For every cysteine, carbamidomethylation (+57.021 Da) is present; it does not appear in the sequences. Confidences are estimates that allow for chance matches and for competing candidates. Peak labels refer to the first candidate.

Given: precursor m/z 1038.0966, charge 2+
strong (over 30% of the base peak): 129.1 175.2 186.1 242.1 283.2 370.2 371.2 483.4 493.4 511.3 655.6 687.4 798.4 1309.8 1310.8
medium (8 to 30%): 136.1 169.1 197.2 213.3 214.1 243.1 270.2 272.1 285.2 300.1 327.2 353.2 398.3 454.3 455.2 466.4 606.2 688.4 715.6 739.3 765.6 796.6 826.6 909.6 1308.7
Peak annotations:
ion	m/z
y1 +R	175.2
y2 +P	272.1
y7	798.4
y12	1309.8
y12^2	655.6
b2 +LV	213.3
b3 +G	270.2
b4 +K	398.3
b5 +L	511.3
b5-H2O	493.4
a3	242.1
a4	370.2
a5	483.4
y12+i	1310.8
Likeliest peptide: LVGKLPASLGVEIPVNSEPR
Confidence in the match: 90%
Mods: none
Intensity explained: 49%
Cleavages seen: 8 of 19
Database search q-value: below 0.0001
Source protein: 3-ketoacyl-CoA thiolase (MSMEG_0373, A0QPE8)
Location: 153-172
Species: Mycolicibacterium smegmatis
Neutral mass: 2074.179 Da
Stretches of unproven order: L1-V2, P6-S8, L9-I13, P14-E18

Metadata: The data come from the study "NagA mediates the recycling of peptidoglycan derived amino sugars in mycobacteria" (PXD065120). Organism: Mycolicibacterium smegmatis. Sample details: material: whole cells; medium: Middlebrook 7H9; time: mid-exponential phase (OD600 0.8); genotype: wild type. Proteins were cut into peptides with trypsin. Source instrument: Orbitrap Fusion. The fragment scans are low resolution (about ±0.5 m/z).